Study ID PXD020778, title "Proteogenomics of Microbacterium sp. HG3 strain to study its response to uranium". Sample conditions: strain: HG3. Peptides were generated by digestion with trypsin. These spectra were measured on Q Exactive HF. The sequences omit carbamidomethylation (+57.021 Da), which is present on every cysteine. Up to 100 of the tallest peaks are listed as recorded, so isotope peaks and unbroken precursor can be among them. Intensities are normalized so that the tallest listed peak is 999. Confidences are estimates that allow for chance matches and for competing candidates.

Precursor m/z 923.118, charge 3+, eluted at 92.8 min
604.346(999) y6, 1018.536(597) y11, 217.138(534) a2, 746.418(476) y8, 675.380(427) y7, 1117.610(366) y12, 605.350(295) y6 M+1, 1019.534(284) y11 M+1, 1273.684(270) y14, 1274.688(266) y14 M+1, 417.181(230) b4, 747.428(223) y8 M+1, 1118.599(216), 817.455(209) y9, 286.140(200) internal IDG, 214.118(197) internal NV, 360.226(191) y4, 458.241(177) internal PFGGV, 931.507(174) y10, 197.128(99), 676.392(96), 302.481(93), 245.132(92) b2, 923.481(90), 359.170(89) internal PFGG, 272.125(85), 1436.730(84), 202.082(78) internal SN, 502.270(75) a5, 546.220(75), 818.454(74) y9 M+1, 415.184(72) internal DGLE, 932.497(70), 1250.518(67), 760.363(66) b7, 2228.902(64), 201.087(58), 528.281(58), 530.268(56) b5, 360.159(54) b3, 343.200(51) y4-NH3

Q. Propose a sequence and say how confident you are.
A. MIDGLETGM[Oxidation]M[Oxidation]GLNVGVVSNAAAPFGGVK (almost certain)

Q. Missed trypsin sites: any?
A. No missed cleavages.